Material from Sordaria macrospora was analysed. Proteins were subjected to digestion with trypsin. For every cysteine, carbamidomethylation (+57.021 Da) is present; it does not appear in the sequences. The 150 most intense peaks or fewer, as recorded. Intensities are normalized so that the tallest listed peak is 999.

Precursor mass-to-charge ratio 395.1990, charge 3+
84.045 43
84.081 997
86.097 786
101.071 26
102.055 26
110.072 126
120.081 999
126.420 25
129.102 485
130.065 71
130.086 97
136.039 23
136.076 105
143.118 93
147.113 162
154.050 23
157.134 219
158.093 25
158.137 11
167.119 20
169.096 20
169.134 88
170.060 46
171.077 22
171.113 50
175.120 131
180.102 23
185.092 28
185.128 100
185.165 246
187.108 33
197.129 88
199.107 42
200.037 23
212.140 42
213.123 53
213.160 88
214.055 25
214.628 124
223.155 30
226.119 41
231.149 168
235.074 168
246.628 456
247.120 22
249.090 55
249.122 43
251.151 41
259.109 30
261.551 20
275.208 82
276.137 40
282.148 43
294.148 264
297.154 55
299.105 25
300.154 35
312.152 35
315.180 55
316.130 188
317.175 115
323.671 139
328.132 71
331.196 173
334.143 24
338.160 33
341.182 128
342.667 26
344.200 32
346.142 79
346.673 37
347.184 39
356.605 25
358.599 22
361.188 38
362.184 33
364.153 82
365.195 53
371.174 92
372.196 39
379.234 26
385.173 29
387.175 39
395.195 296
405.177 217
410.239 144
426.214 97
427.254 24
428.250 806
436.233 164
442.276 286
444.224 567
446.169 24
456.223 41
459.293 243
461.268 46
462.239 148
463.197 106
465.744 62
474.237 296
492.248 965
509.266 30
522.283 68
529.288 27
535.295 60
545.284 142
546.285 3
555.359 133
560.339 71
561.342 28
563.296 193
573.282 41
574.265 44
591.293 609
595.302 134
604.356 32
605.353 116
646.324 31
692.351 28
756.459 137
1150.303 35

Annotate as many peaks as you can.
147.113 = y1 +K, 294.148 = y2 +M(ox), 492.248 = y4 +PT, 246.628 = y4 2+, 297.154 = y5 2+ +T, 315.180 = b2 +KW, 158.093 = b2 2+, 444.224 = b3 +E, 591.293 = b4 +F, 346.673 = b5 2+ +T, 129.102 = y1-H2O, 130.086 = y1-NH3, 276.137 = y2-H2O, 331.196 = y3-CH4SO, 428.250 = y4-CH4SO, 474.237 = y4-H2O, 214.628 = y4-CH4SO 2+, 426.214 = b3-H2O, 573.282 = b4-H2O, 574.265 = b4-NH3, 338.160 = b5-NH3 2+, 563.296 = a4, 300.154 = internal-TPT, 328.132 = internal-PTM(ox)-H2O, 346.142 = internal-PTM(ox), 463.197 = internal-WEF, 84.045 = immonium E-H2O, 84.081 = immonium K-NH3, 102.055 = immonium E, 120.081 = immonium F

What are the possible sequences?
KWEFTPTM(ox)K, probability 99%

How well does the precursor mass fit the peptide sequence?
A theoretical m/z of 395.1987 puts the error at +0.7 ppm.

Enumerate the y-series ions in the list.
y1, y2, y4 and y5.

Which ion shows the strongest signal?
The ion immonium F accounts for m/z 120.081: the immonium ion of phenylalanine.

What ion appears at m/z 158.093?
For m/z 158.093, the assignment is b2 2+: the first 2 residues (KW), charge 2+.